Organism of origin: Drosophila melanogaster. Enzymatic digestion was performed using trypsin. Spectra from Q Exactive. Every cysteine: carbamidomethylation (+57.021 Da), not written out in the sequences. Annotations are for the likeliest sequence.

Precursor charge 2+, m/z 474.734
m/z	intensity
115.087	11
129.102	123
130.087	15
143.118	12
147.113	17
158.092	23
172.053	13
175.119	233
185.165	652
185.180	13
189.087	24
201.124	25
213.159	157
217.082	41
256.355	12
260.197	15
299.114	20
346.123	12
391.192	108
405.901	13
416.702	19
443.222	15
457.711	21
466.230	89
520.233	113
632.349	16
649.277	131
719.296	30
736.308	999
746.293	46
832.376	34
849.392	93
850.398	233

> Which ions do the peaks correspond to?
175.119: y1 +R
391.192: y3 +TD
520.233: y4 +E
649.277: y5 +E
736.308: y6 +S
849.392: y7 +L
213.159: b2 +VL
158.092: y1-NH3
185.165: a2
189.087: internal-SE-CO
201.124: internal-LS
217.082: internal-SE
346.123: internal-SEE

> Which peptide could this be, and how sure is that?
VLSEETDR
Match confidence: 0.99